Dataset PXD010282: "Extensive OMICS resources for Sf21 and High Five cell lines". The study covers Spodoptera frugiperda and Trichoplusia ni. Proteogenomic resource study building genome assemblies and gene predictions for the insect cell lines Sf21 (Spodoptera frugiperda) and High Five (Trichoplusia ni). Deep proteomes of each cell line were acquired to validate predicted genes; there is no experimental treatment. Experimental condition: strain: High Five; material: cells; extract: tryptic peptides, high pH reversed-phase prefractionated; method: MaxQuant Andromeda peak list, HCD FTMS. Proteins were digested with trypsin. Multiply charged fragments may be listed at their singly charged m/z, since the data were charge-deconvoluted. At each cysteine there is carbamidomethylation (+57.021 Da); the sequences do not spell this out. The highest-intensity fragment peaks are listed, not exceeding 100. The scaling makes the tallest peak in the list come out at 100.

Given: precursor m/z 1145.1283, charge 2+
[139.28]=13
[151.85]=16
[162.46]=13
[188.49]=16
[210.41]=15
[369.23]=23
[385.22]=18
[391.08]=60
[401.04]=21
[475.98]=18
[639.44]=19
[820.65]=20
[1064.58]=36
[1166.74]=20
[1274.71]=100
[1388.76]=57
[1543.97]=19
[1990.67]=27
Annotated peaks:
- 369.23: y(3) +PPR
- 1064.58: y(10)
- 1274.71: y(12) +PL
- 1388.76: y(13) +N
Sequence: EALLVFVENPLPGAVEIEPPR (60%); alternatively something else (40%)
Measured neutral mass: 2288.242 Da